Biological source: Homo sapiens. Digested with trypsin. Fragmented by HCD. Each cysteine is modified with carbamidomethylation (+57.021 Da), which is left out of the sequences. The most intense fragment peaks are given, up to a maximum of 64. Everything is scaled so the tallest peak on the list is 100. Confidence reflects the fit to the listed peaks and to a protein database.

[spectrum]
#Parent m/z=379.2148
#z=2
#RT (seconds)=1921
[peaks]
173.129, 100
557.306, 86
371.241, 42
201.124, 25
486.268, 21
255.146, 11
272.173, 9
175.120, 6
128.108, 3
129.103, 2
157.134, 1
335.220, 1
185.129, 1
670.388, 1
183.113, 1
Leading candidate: SLADVPR, very strong
Precursor error: +2.7 ppm
Cleavages seen: 6 of 6
Species: Homo sapiens
Observed mass: 756.415 Da
Order taken from the database: none
Ion assignments:
internal-LA-CO 157.13
a2 173.13
y1 175.12
b2-H2O 183.11
internal-LA 185.13
b2 201.12
y2-NH3 255.15
y2 272.17
y3 371.24
y4 486.27
y5 557.31
y6 670.39